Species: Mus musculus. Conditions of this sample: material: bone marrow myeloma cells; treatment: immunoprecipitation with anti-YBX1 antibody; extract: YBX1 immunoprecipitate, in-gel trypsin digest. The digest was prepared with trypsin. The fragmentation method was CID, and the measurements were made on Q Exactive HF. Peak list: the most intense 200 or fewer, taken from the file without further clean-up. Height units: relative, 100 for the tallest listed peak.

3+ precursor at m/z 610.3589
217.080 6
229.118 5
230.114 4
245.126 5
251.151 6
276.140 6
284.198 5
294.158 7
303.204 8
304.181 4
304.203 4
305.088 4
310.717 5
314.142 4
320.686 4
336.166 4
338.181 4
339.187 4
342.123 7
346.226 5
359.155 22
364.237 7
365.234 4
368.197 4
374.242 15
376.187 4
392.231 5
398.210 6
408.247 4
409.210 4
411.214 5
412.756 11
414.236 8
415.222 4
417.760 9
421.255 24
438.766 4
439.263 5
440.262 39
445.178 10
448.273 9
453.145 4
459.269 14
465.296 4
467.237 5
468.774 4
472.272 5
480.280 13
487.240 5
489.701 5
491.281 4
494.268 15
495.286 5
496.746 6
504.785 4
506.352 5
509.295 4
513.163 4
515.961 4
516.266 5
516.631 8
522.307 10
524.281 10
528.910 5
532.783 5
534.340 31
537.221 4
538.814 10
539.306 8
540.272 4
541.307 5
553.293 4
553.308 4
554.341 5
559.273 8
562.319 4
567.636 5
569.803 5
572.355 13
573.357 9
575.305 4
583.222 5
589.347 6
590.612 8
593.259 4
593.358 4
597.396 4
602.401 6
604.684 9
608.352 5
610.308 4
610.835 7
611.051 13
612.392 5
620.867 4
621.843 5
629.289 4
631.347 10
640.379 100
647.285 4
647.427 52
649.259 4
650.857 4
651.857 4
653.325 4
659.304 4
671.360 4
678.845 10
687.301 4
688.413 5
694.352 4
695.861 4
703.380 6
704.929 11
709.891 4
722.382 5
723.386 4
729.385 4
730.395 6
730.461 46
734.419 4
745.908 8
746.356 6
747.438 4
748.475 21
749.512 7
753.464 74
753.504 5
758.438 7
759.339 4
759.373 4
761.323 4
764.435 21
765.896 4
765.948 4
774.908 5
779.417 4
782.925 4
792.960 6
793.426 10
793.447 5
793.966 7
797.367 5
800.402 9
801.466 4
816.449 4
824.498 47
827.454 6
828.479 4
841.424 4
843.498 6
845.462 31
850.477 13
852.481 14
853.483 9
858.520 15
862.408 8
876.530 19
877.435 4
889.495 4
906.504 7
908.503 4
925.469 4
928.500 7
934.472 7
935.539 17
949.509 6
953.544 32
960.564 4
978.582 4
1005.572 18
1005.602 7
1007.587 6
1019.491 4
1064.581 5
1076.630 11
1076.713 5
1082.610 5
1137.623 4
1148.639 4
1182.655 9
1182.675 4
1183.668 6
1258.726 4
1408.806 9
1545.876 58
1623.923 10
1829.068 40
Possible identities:
- (cam)-ILHLLTQEALSIHGVK	tentative, 55%
- ILH(cam)LLTQEALSIHGVK	doubtful, 15%
The doubt is over which residue is modified.
What each peak is for the leading candidate: 230.114 internal-TQ, 251.151 internal-LH, 284.198 b2, 294.158 internal-HGV, 303.204 y3, 338.181 internal-SIH, 359.155 internal-TQE, 364.237 internal-LHL, 412.756 y8++, 421.255 b3, 438.766 b7++, 440.262 y4, 515.961 y14+++, 534.340 b4, 538.814 b9++, 541.307 y10++, 604.684 prec-NH3+++, 640.379 y6, 647.427 b5, 730.461 b6-H2O, 748.475 b6, 753.464 y7, 764.435 y14-H2O++, 824.498 y8, 858.520 b7-H2O, 876.530 b7, 935.539 y9-H2O, 953.544 y9, 1005.572 b8, 1064.581 y10-NH3, 1182.655 y11, 1183.668 y11 iso1, 1258.726 b11-H2O, 1408.806 y13, 1545.876 y14, 1829.068 prec